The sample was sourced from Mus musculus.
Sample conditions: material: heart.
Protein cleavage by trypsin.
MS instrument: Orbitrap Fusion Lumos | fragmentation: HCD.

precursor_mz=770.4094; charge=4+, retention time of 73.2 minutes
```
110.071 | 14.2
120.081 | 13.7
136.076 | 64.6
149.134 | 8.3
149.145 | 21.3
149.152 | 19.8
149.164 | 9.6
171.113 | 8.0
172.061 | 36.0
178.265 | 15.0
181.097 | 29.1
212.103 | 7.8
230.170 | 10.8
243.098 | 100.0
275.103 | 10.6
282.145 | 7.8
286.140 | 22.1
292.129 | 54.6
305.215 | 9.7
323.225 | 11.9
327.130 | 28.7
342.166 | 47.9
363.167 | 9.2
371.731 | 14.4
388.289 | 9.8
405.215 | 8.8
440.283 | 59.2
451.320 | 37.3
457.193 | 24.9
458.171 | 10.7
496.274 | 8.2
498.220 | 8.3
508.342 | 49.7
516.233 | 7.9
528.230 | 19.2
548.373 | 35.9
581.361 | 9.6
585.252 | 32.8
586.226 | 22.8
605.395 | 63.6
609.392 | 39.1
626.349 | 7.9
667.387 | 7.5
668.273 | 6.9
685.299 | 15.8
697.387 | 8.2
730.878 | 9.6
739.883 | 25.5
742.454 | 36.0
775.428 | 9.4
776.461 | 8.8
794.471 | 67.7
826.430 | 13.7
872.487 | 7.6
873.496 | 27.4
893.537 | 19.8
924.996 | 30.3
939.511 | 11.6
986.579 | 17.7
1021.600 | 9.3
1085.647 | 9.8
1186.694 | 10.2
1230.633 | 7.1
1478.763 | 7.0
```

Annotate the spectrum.
136.076 Imm-Y
605.395 y3
440.283 a1
451.320 y1
742.454 y4
548.373 y2
924.996 y14++
873.496 y5
986.579 y6
371.731 y4++
110.071 Imm-H
120.081 Imm-F
1186.694 y8
1085.647 y7
305.215 tag ion
775.428 y11++
405.215 internal-QLY
516.233 internal-PTTSE
872.487 b4
667.387 y9++
1230.633 b8

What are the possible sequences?
(tmtpro)-YQLYTGAEPTTSEFTVLMHGPK(tmtpro)
ID confidence: confident

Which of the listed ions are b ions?
b4 and b8.

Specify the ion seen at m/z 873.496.
The ion y5 gives the peak at m/z 873.496; it corresponds to the last 5 residues (MHGPK), charge 1+.